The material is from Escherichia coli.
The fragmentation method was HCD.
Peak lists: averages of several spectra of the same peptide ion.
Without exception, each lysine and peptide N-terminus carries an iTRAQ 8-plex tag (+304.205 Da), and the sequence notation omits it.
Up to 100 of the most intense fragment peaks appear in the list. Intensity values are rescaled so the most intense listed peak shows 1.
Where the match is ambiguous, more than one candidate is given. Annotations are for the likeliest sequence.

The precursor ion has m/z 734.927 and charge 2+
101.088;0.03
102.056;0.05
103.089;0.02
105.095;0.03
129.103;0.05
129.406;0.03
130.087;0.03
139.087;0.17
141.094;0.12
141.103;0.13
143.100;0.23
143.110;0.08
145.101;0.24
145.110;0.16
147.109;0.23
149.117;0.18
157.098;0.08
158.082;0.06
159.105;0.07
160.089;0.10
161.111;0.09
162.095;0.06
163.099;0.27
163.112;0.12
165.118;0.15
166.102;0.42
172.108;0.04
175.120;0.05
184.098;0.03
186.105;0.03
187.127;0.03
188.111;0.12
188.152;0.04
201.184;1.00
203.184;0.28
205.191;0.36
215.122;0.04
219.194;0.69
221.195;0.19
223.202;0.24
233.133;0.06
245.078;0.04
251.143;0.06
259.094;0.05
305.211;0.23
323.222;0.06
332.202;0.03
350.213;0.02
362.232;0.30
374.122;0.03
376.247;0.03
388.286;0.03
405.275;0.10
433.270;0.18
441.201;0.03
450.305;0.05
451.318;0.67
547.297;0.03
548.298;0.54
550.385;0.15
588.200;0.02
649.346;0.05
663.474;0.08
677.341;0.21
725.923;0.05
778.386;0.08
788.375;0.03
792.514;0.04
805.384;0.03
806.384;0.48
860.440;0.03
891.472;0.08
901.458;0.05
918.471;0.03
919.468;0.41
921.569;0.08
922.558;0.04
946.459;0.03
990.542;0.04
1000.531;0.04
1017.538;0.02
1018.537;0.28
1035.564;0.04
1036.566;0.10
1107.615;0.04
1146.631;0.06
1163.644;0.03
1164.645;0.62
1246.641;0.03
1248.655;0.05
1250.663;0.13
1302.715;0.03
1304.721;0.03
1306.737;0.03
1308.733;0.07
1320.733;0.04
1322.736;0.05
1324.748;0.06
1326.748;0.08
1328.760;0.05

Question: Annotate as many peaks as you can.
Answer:
- 102.056: imm E
- 305.211: intact tag
- 362.232: b1+
- 374.122: int. DEE
- 405.275: a2+
- 433.270: b2+
- 451.318: y1+
- 548.298: b3+
- 550.385: y2+
- 649.346: a4+
- 663.474: y3+
- 677.341: b4+
- 725.923: precursor-H2O++
- 778.386: a5+
- 788.375: b5-H2O+
- 792.514: y4+
- 806.384: b5+
- 891.472: a6+
- 901.458: b6-H2O+
- 919.468: b6+
- 990.542: a7+
- 1000.531: b7-H2O+
- 1018.537: b7+
- 1107.615: y7+

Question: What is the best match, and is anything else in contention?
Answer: GADEELVK
Posterior probability: 0.99

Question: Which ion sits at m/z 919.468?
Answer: The m/z 919.468 peak is b6+, meaning the first 6 residues (GADEEL), charge 1+.

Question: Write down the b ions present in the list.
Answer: b1, b2, b3, b4, b5, b6 and b7.

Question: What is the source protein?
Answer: Elongation factor Ts (tsf, P0A6P1), residues 160 to 167.

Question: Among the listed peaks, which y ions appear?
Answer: y1, y2, y3, y4 and y7.